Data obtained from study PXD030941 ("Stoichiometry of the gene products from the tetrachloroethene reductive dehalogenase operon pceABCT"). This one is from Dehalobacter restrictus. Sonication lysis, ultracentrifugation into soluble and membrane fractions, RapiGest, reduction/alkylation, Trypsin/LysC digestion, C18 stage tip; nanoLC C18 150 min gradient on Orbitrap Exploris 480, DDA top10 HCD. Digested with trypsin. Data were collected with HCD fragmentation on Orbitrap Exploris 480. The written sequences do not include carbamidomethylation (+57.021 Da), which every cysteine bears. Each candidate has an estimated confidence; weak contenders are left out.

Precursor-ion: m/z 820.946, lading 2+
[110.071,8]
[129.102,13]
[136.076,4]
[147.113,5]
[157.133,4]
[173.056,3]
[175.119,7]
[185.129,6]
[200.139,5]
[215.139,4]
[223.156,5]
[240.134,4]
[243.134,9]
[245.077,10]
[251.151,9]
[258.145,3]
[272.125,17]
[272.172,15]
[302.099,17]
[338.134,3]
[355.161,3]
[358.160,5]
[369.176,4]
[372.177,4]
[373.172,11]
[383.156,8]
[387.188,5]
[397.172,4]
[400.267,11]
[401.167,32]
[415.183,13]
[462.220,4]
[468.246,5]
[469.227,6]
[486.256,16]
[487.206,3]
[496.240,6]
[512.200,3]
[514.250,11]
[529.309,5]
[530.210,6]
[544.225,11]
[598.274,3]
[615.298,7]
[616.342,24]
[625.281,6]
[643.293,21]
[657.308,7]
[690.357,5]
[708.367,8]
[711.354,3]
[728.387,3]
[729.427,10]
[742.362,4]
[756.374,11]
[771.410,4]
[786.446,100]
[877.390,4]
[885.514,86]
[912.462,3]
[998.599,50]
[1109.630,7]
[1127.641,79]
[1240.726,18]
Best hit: VGDEIEIVGLSEKPR
Probability correct: 99%
Could also be: none close
Modifications: none
Formula: C71H121N19O25
Order taken from the database: G2-D3
Peak identities:
| m/z | ion |
|---|---|
| 129.102 | a2 |
| 173.056 | int GD |
| 175.119 | y1 |
| 215.139 | int EI-CO |
| 240.134 | int EK-H2O |
| 243.134 | int EI |
| 245.077 | int DE |
| 258.145 | int EK |
| 272.125 | b3 |
| 272.172 | y2 |
| 302.099 | int GDE |
| 358.160 | int DEI |
| 372.177 | int EIE |
| 373.172 | a4 |
| 383.156 | b4-H2O |
| 387.188 | int GLSE |
| 400.267 | y3 |
| 401.167 | b4 |
| 415.183 | int GDEI |
| 486.256 | a5 |
| 487.206 | int DEIE |
| 496.240 | b5-H2O |
| 514.250 | b5 |
| 529.309 | y4 |
| 615.298 | a6 |
| 616.342 | y5 |
| 625.281 | b6-H2O |
| 643.293 | b6 |
| 728.387 | a7 |
| 729.427 | y6 |
| 756.374 | b7 |
| 771.410 | y14²⁺ |
| 786.446 | y7 |
| 885.514 | y8 |
| 912.462 | b9 |
| 998.599 | y9 |
| 1109.630 | y10-H2O |
| 1127.641 | y10 |
| 1240.726 | y11 |